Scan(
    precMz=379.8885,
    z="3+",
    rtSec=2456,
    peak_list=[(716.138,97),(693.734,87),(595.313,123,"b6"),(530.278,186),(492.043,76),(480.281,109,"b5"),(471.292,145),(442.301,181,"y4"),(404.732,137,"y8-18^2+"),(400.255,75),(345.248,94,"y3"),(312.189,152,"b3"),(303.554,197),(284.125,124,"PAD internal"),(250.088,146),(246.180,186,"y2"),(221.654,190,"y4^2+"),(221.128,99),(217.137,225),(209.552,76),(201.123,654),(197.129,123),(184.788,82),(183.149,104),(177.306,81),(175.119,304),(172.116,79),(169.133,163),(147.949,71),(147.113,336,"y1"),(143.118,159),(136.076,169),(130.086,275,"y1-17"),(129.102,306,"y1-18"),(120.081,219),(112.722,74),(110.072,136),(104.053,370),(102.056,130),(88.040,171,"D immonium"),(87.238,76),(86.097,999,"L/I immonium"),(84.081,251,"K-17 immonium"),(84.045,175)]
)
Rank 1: TPLPADTPVVK - 0.99
PTMs: none | Molecular formula: C52H88N12O16 | Calculated monoisotopic mass: 1136.6441 Da | Precursor mass error: -0.4 ppm | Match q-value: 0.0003 | Source protein: Beta-ureidopropionase 1 (UPB1, A0A3Q1MFR9) | Organism: Bos taurus | Observed mass: 1136.644 Da | Residues the ladder does not order: T1-L3, P4-A5

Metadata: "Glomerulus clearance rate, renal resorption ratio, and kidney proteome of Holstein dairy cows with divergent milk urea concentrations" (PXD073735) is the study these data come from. The sample was obtained from Bos taurus. Recorded for this sample: strain: German Holstein; material: kidney cortex and medulla; medium: total mixed ration, 15% crude protein. The protein sample was treated with trypsin for digestion. Mass spectrometer: Q Exactive HF.